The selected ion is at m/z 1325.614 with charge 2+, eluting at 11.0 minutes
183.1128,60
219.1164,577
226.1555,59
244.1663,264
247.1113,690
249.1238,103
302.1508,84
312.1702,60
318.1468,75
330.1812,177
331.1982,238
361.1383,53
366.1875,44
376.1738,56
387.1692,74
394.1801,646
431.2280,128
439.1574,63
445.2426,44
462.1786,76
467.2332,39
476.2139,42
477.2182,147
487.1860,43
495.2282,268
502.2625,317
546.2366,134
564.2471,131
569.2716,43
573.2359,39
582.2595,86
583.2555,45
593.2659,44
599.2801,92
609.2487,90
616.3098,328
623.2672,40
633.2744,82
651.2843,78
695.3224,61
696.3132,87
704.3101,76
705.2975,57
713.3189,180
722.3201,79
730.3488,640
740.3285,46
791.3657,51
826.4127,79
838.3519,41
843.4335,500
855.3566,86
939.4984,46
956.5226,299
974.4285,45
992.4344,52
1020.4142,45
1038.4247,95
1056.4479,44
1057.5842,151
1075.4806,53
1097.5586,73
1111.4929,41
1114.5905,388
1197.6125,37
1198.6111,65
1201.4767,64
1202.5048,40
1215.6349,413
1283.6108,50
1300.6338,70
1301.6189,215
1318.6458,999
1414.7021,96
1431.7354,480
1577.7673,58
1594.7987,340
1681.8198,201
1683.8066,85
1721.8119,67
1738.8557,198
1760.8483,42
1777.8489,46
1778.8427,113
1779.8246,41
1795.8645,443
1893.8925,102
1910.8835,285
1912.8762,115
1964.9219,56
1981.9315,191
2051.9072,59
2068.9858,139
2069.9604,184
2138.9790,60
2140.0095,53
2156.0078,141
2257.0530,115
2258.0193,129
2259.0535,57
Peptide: M[Oxidation]VFTSSADGGSYICTGTLLNNGNSPK, 0.99
PTMs: oxidation on M1; Formula: C111H176N30O41S2; Share of listed intensity explained: 82%; Backbone bonds with an ion: 22 of 25; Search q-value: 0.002; Stretches of unproven order: M1-V2, G16-T17, P25-K26
Fragment annotation:
* 1318.65 = y13
* 247.11 = b2
* 394.18 = b3
* 730.35 = y7
* 219.12 = a2
* 843.43 = y8
* 1431.74 = y14
* 1795.86 = y18
* 1215.63 = y12
* 1114.59 = y11
* 1594.80 = y15
* 616.31 = y6
* 502.26 = y5
* 956.52 = y9
* 1910.88 = y19
* 495.23 = b4
* 244.17 = y2
* 331.20 = y3
* 1301.62 = y13-NH3
* 1681.82 = y16
* 1738.86 = y17
* 1981.93 = y20
* 713.32 = y7-NH3
* 330.18 = b3-CH4SO
* 477.22 = b4-H2O
* 2156.01 = y22
* 2068.99 = y21
* 564.25 = b5-H2O
* 431.23 = b4-CH4SO
* 2257.05 = y23
* 1778.84 = y18-NH3
* 249.12 = int. FT
* 1414.70 = y14-NH3
* 1038.42 = b11-H2O
* 599.28 = y6-NH3
* 582.26 = b5
* 855.36 = b8
* 826.41 = y8-NH3
* 722.32 = b7-H2O
* 651.28 = b6-H2O
* 318.15 = int. ICT
* 1097.56 = y11-NH3
* 1300.63 = y13-H2O
* 1721.81 = y17-NH3
* 1198.61 = y12-NH3
* 1201.48 = b12-H2O
* 2138.98 = y22-NH3
* 183.11 = b2-CH4SO
* 226.16 = y2-H2O
* 1577.77 = y15-NH3
* 1964.92 = y20-NH3
* 376.17 = b3-H2O
* 361.14 = int. SSAD
* 992.43 = b11-CH4SO
* 740.33 = b7
* 1777.85 = y18-H2O
* 939.50 = y9-NH3
* 366.19 = a3
* 445.24 = y4
* 467.23 = a4
* 1197.61 = y12-H2O

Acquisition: Proteins were subjected to digestion with trypsin. Spectra were recorded on Q Exactive using HCD fragmentation.